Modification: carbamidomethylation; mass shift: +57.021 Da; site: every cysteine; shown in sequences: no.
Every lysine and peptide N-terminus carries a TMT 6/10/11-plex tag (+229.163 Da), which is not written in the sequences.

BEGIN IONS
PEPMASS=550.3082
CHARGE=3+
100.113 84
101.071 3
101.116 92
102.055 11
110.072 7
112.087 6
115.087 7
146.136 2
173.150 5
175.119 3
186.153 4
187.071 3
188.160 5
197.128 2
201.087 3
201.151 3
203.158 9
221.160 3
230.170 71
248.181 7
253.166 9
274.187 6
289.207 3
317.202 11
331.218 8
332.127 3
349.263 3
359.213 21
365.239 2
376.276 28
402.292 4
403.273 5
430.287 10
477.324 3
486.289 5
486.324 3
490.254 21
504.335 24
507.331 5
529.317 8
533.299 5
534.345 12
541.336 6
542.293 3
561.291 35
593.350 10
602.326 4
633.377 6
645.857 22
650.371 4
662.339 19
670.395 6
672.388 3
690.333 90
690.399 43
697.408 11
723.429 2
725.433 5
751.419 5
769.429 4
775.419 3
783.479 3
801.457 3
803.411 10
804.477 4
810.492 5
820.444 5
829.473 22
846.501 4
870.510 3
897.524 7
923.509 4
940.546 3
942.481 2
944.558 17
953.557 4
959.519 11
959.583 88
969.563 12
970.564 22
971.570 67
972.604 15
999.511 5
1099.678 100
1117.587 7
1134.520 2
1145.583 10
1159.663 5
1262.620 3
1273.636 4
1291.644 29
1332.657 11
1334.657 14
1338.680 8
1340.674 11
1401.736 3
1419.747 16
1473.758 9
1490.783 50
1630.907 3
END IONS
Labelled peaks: 376.276 (y1); 504.335 (y2); 633.377 (y3); 690.399 (y4); 846.501 (y5); 959.583 (y6); 1159.663 (y8); 645.857 (y9^2); 359.213 (b1); 490.254 (b2); 561.291 (b3); 690.333 (b4); 803.411 (b5); 959.519 (b6); 1145.583 (b8); 1273.636 (b9); 486.324 (y2-18); 672.388 (y4-18); 829.473 (y5-17); 999.511 (b7-17); 331.218 (a1); 533.299 (a3); 662.339 (a4); 775.419 (a5); 1117.587 (a8); 332.127 (internal MAE); 101.071 (imm(Q)); 102.055 (imm(E)); 112.087 (imm(R-17)); 230.170 (whole tag)
Top hit: EMAEIRGEQK
Est. probability: 0.99
Modifications: only the fixed ones; Elemental formula: C64[13C]8H123N17[15N]2O22S; Precursor error: +0.5 ppm; Bond coverage: 9 of 9; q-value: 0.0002; Source protein: Peptide chain release factor 2 (prfB, Q99VM1); Protein positions: 306-315; Taxon: Staphylococcus aureus; Observed mass: 1647.903 Da; Stretches of unproven order: none

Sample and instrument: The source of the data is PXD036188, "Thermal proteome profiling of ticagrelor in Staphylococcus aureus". Species: Staphylococcus aureus. Sample details: tmt mix: ticagrelor doses and temperatures (2D thermal proteome profiling). Proteolysis: trypsin. What were the spectra measured on? Q Exactive.